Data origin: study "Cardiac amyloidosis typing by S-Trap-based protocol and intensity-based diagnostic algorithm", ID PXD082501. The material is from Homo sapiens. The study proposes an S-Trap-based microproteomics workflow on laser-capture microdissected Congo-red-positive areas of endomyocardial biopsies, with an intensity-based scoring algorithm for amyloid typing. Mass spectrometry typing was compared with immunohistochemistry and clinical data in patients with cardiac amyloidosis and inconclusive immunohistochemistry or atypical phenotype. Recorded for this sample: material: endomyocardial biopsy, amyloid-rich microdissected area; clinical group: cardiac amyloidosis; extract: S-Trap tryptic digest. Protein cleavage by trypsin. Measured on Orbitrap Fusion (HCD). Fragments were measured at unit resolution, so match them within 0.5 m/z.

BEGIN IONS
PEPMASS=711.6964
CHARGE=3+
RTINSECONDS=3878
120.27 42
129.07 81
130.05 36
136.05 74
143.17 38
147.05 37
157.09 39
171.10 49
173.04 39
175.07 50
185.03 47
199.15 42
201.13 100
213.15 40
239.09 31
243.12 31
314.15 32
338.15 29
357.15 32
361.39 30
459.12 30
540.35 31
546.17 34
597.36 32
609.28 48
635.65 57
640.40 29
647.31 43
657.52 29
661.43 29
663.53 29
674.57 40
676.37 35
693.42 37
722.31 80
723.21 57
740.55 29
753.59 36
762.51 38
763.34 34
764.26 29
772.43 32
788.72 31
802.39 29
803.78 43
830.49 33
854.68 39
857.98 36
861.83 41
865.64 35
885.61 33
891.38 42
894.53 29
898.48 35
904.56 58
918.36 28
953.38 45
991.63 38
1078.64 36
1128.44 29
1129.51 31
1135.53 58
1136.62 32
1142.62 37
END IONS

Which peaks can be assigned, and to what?
Y immonium (136.05), y1-H2O (157.09), y1 (175.07), a2 (201.13), y2 (338.15), b6 (657.52), y12(2+) (674.57), y6 (722.31), y14(2+) (803.78), b17(2+) (898.48), y16(2+) (904.56), y17(2+) (953.38), y9 (1078.64), y10 (1135.53), y10 M+1 (1136.62)

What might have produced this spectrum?
DIPTTEEVIGDLKPGTEYR (99%)

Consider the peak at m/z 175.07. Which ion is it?
m/z 175.07 is y1: the last residue (R), charge 1+.

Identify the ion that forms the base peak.
m/z 201.13: a2, the first 2 residues (DI), charge 1+, minus CO.

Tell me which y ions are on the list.
y1, y2, y6, y9, y10, y12, y14, y16 and y17.